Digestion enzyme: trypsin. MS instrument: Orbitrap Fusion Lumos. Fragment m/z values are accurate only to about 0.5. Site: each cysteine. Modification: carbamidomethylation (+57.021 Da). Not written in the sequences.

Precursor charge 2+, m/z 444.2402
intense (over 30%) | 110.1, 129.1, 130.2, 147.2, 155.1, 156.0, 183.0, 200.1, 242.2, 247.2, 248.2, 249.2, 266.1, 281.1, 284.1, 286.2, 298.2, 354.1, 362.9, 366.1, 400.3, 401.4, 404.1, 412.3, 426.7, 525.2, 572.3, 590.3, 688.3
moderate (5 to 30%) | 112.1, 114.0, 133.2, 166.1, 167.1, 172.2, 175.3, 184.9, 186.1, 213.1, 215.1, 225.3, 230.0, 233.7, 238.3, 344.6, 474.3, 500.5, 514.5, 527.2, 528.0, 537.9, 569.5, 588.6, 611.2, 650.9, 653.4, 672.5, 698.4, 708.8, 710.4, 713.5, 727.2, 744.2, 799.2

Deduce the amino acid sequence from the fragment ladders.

Neutral precursor mass: 886.466 Da, from m/z 444.2402 at charge 2+.

Take water plus a proton (19.018) as the start and read the y series from the C-terminus:
y1 147.2: +128.2 = K/Q
y2 284.1: +136.9 = H
y3 412.3: +128.2 = K/Q
y4 525.2: +112.9 = L/I
y5 688.3: +163.1 = Y
From: last y ion; to: whole peptide (MH+); difference: 199.2 = a gap, perhaps A + K/Q

What the steps support is {199.2}YL(K/Q)H(K/Q); they leave the rest open. L stands for leucine or isoleucine, which have the same mass.

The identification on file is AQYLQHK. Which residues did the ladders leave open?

199.2 = AQ (calculated 199.096)
Calculated mass 886.466 Da; observed 886.466 Da.

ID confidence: probable
Assignments:
- imm H, 110.1
- y_1-H2O, 129.1
- y_1, 147.2
- a_2, 172.2
- b_2-NH3, 183.0
- b_2, 200.1
- y_2-H2O, 266.1
- y_2, 284.1
- y_5^2, 344.6
- y_3, 412.3
- y_4, 525.2
- y_5, 688.3